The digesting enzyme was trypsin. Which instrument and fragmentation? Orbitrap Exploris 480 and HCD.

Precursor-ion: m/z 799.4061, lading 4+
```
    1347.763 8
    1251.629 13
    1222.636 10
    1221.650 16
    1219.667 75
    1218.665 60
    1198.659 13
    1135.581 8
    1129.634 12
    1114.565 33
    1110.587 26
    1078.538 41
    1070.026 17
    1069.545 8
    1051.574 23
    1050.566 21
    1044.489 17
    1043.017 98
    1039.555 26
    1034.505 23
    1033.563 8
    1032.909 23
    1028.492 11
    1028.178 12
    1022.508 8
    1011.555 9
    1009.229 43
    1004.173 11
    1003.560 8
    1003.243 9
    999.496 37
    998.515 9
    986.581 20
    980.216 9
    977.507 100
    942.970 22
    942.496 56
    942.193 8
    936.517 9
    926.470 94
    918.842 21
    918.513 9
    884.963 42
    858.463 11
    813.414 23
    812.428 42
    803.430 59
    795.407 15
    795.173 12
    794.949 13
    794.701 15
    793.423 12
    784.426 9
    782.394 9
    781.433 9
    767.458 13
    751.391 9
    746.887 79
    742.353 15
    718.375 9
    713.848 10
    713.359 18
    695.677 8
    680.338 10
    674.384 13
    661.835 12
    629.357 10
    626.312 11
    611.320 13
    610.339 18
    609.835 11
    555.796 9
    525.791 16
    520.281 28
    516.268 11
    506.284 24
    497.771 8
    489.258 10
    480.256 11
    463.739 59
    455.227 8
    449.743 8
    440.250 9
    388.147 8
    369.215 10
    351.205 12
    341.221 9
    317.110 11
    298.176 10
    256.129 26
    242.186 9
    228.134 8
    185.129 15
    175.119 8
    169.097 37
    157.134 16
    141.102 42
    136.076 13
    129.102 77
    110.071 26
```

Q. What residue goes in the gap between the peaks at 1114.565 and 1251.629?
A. The difference is 137.064, which corresponds to histidine (H), residue mass 137.059.

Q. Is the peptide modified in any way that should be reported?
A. No, none to report.

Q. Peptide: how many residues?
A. Number of residues: 30.

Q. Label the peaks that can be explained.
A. 175.119 -> y(1) +R; 480.256 -> y(4) +AFS; 680.338 -> y(6) +AE; 793.423 -> y(7) +L; 977.507 -> y(9) +PS; 489.258 -> y(9)++; 1114.565 -> y(10) +H; 1251.629 -> y(11) +H; 626.312 -> y(11)++; 661.835 -> y(12)++ +A; 718.375 -> y(13)++ +L; 746.887 -> y(14)++ +G; 803.430 -> y(15)++ +L; 884.963 -> y(16)++ +Y; 999.496 -> y(18)++ +ND; 1043.017 -> y(19)++ +S; 695.677 -> y(19)+++; 1078.538 -> y(20)++ +A; 1004.173 -> y(28)+++; 185.129 -> b(2) +LA; 713.359 -> b(7); 812.428 -> b(8) +V; 926.470 -> b(9) +N; 463.739 -> b(9)++; 1039.555 -> b(10) +L; 520.281 -> b(10)++; 1110.587 -> b(11) +A; 555.796 -> b(11)++; 713.848 -> b(14)++ +SND; 1034.505 -> y(19)-NH3++; 1070.026 -> y(20)-NH3++; 795.407 -> b(8)-NH3; 455.227 -> b(9)-NH3++; 157.134 -> a(2); 1011.555 -> a(10); 228.134 -> internal NL; 298.176 -> internal PSL; 317.110 -> internal SND; 369.215 -> internal PSLA; 388.147 -> internal ASND; 110.071 -> immonium H; 136.076 -> immonium Y

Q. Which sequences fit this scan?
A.
  LADGREAVNLASNDYLGLAHHPSLAEAFSR, almost certain

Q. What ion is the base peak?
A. Peak at m/z 977.507, assigned y(9): the last 9 residues (PSLAEAFSR), charge 1+.

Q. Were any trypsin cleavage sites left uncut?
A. Uncut after R5; total 1.

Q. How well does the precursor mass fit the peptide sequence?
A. By calculation the m/z is 799.4049, which means an error of +1.5 ppm.

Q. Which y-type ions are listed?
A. y1, y4, y6, y7, y9, y10, y11, y12, y13, y14, y15, y16, y18, y19, y20 and y28.